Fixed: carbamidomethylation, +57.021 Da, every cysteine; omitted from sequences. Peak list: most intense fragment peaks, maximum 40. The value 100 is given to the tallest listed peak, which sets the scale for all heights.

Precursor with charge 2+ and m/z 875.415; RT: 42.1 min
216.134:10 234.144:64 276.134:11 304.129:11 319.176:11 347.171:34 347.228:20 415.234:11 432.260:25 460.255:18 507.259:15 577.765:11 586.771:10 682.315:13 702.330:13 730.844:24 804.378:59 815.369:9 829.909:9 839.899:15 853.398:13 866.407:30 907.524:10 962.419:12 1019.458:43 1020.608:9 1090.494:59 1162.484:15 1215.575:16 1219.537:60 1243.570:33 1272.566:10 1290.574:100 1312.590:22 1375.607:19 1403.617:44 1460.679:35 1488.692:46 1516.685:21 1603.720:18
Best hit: unknown

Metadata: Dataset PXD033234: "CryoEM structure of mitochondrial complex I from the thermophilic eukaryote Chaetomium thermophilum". The biological source of the sample is Thermochaetoides thermophila. The proteins underwent trypsin digestion. Data were collected with HCD fragmentation on Orbitrap Fusion Lumos.